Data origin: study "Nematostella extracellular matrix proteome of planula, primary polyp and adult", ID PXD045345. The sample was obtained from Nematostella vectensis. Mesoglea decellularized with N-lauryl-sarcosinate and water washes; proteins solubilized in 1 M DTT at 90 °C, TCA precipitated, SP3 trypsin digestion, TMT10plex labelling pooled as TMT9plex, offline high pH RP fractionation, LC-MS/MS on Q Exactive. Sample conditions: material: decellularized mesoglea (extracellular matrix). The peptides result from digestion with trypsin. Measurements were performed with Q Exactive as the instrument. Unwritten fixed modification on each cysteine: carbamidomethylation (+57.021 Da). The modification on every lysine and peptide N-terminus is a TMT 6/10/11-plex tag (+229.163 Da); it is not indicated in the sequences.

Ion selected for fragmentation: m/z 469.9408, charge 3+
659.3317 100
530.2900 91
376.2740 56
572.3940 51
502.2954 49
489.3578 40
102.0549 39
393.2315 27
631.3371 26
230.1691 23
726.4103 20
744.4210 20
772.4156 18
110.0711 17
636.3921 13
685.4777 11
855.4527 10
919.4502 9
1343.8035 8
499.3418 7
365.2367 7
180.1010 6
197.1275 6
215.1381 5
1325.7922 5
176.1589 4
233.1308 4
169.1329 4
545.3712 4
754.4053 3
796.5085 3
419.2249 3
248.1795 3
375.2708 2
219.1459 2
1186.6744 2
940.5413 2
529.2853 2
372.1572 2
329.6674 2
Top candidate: YHEIM(ox)IK
P(correct): 0.99
PTMs: oxidation on M5; Formula: C59[13C]8H108N12[15N]2O16S; Theoretical neutral mass: 1406.7998 Da; Cleavages seen: 6 of 6; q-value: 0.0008; Neutral mass: 1406.801 Da
Peaks accounted for: imm. E at 102.0549; imm. H at 110.0711; intact tag at 230.1691; a1 at 365.2367; y1 at 376.2740; b1 at 393.2315; y2 at 489.3578; a2 at 502.2954; b2 at 530.2900; y3-CH4SO at 572.3940; a3 at 631.3371; y3 at 636.3921; b3 at 659.3317; y4-CH4SO at 685.4777; a4 at 744.4210; b4-H2O at 754.4053; b4 at 772.4156; b5-CH4SO at 855.4527; b5 at 919.4502